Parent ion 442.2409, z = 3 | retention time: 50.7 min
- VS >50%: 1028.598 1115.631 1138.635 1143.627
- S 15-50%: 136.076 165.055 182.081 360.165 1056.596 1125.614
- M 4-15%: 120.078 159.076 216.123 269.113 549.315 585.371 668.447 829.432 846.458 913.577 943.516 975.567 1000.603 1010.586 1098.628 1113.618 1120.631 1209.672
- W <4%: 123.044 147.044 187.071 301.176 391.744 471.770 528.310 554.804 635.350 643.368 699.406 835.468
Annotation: 136.076 Y immonium; 159.076 a2; 182.081 y1; 187.071 b2; 269.113 y2; 635.350 y5; 829.432 b7-NH3; 835.468 y7; 846.458 b7; 943.516 b8; 1028.598 a9; 1056.596 b9; 1115.631 a10; 1120.631 y9-H2O; 1125.614 b10-H2O; 1138.635 y9; 1143.627 b10; 1209.672 y10
ID: DAFRSIRPLSY
Probability: 0.99
Close rivals: nothing close
Monoisotopic mass: 1323.6935 Da; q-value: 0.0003; Protein: Rho-related GTP-binding protein RhoH (RHOH, Q15669); Location: 63-73; Organism: Homo sapiens; Neutral mass: 1323.701 Da; Residues the ladder does not order: F3-R4, S5-I6

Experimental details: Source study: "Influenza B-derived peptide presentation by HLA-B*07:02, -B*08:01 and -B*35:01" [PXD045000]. The sample originates from Homo sapiens. The sample: strain: C1R.B*35:01; material: B-lymphoblastoid cells; genotype: transfected with HLA-B*35:01; treatment: uninfected; extract: HLA class I peptides immunopurified with W6/32 antibody; fraction: pool 1. Protease digestion: not performed. Data were collected on Q Exactive.